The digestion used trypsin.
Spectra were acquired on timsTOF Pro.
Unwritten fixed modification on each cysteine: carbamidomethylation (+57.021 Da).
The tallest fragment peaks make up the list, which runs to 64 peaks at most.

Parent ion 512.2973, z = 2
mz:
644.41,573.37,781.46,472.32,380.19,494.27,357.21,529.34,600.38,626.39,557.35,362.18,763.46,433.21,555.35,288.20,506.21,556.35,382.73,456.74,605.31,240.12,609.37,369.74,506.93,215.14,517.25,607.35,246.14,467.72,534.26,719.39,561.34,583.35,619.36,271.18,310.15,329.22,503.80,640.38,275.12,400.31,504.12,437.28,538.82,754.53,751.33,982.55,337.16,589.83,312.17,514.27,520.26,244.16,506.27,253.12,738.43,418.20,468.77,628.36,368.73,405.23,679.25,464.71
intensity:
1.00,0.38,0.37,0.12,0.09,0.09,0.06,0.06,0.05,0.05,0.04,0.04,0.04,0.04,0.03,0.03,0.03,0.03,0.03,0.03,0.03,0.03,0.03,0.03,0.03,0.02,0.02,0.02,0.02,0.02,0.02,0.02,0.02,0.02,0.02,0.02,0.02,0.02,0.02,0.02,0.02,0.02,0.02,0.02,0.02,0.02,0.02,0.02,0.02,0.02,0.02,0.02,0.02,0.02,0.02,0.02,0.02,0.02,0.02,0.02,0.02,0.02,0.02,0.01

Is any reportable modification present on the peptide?
No, none.

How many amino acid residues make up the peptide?
9 residues.

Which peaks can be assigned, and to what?
y2 +IR 288.20, y4 +AI 472.32, y5 +T 573.37, y6 +A 644.41, y7 +H 781.46, b3 +EIH 380.19, y2-NH3 271.18, y5-NH3 556.35, y7-H2O 763.46, b3-H2O 362.18, b4-H2O 433.21, b5-H2O 534.26, b6-H2O 605.31, a2 215.14, internal ATAI 357.21

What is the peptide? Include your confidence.
1. EIHATAIIR, firm

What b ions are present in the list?
b3.